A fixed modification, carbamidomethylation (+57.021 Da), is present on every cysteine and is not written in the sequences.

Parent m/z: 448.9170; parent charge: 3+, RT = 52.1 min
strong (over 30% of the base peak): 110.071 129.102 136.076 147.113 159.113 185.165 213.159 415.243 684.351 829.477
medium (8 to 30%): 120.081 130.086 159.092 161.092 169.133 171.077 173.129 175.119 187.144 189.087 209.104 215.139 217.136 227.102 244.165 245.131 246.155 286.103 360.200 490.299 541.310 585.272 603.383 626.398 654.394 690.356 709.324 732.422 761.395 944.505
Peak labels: y1-H2O+ at 129.102 | y1-NH3+ at 130.086 | y1+ at 147.113 | a2+ at 185.165 | b2+ at 213.159 | y7++ at 415.243 | y4+ at 490.299 | y5+ at 603.383 | y6+ at 732.422 | y7+ at 829.477 | y8+ at 944.505
Candidate: LVTSDPEINTKK, probability 99%
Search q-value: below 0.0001
Protein's organism: Mus musculus
Precursor neutral mass: 1343.729 Da

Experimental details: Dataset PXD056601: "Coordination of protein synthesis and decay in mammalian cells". Material from Mus musculus was analysed. Enzymatic digestion was performed using trypsin. The instrument was Orbitrap Exploris 480, and the fragmentation method was HCD.